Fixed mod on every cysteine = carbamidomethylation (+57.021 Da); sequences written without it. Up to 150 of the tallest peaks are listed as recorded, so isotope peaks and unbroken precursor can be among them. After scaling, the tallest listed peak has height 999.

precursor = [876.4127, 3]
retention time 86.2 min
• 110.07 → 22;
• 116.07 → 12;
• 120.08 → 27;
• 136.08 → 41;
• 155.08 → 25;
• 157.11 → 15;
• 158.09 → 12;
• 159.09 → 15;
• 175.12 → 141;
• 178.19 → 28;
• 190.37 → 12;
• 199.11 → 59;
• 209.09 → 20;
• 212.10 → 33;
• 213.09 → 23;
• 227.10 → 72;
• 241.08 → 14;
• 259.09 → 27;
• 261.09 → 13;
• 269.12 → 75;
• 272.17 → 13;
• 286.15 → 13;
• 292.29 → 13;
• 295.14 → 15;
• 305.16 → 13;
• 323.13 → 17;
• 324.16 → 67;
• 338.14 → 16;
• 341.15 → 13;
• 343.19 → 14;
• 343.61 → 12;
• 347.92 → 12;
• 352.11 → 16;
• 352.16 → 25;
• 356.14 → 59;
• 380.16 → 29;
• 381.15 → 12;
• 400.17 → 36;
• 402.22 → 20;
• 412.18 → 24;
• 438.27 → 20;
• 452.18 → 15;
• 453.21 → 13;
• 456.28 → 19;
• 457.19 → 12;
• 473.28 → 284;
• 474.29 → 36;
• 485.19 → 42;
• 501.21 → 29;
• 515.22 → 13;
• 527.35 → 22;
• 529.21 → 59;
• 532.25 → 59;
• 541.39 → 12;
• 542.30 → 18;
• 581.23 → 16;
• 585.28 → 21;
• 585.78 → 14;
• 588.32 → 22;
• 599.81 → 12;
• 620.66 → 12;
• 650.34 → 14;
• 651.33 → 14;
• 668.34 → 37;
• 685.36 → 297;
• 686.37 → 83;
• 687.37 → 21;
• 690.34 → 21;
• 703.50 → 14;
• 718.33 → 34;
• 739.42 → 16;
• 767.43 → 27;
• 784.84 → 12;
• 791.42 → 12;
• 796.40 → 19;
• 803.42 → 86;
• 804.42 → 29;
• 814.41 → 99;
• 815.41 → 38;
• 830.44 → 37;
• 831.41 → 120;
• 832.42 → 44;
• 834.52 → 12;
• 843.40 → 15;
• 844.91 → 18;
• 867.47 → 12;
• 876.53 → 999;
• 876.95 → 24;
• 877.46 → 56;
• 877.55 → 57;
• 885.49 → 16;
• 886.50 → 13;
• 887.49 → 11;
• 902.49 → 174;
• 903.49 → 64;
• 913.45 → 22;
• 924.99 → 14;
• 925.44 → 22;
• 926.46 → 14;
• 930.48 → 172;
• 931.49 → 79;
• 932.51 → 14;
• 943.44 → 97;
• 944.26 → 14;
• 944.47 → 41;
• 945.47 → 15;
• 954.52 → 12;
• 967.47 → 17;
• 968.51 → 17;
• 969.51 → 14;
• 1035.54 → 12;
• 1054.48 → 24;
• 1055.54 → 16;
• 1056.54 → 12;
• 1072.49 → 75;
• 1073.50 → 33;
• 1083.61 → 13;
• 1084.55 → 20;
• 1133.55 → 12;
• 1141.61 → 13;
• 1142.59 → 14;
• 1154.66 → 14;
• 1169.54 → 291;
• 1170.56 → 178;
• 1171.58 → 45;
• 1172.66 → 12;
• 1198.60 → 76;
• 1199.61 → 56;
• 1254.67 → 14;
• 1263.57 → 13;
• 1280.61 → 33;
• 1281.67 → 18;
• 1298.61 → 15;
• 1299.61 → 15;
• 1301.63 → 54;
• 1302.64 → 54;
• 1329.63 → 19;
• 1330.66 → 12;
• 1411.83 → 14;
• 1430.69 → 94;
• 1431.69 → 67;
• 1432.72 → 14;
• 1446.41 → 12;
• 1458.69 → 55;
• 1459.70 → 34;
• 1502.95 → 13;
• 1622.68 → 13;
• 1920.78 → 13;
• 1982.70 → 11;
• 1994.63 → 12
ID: YPDRWIVPGGGMEPEEEPDGAAVR (99%)
Chemical formula: C115H171N31O38S; Calculated monoisotopic mass: 2626.2122 Da; Precursor mass error: +1.5 ppm; Explained intensity: 60%; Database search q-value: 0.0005; Protein's organism: Mus musculus; Observed mass: 2626.216 Da; Residues the ladder does not order: Y1-R4, P8-G9, G20-V23
Labelled peaks: y7+ at 685.36; y11+ at 1169.54; y5+ at 473.28; y11+ isotope at 1170.56; a7+ at 902.49; b7+ at 930.48; y1+ at 175.12; b6+ at 831.41; y8+ at 814.41; y9+ at 943.44; a13+ at 1430.69; a6+ at 803.42; y7+ isotope at 686.37; b7+ isotope at 931.49; b11+ at 1198.60; PGGG internal at 269.12; y10+ at 1072.49; EP internal at 227.10; a13+ isotope at 1431.69; a7+ isotope at 903.49; EPE internal at 356.14; b4+ at 532.25; PGGGME internal at 529.21; EP-CO internal at 199.11; b11+ isotope at 1199.61; b13+ at 1458.69; b6+ isotope at 832.42; EPEE internal at 485.19; imm Y at 136.08; y8+ isotope at 815.41; y7-NH3+ at 668.34; PGGGM internal at 400.17; y5+ isotope at 474.29; b5+ at 718.33; b13+ isotope at 1459.70; PGG internal at 212.10; y10+ isotope at 1073.50; a6+ isotope at 804.42; EE internal at 259.09; PDRWIV internal at 767.43; PG internal at 155.08; y10-H2O+ at 1054.48; PDGAA internal at 412.18; PD internal at 213.09; b7-NH3+ at 913.45; y9-H2O+ at 925.44; y6+ at 588.32; y11++ at 585.28; y7+ 2nd isotope at 687.37; a5+ at 690.34; EP-H2O internal at 209.09; b9+ at 1084.55; b12+ at 1329.63; y8-H2O+ at 796.40; y1-H2O+ at 157.11; imm W at 159.09; EE-H2O internal at 241.08; y11++ isotope at 585.78; y7++ at 343.19; y6-NH3++ at 286.15; b4-NH3+ at 515.22; ME internal at 261.09; PDGA internal at 341.15; y1-NH3+ at 158.09; b11++ at 599.81

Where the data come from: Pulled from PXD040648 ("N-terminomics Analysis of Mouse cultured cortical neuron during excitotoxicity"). The sample was taken from Mus musculus. RIPA lysates, acetone precipitation, reduction/alkylation, light/heavy formaldehyde dimethylation, 1:1 mixing, trypsin digestion, polyglycerol-aldehyde negative selection of N-terminal peptides (TAILS), SDB-RPS desalting, fractionation, LC-MS/MS on LTQ-Orbitrap. Experimental condition: strain: C57BL/6; material: primary cortical neurons (embryonic, 7 days in vitro); medium: neurobasal medium with B27; extract: N-terminal peptide enrichment (TAILS); fraction: fraction 2. The peptides result from digestion with trypsin. MS/MS on LTQ Orbitrap, fragmentation by HCD.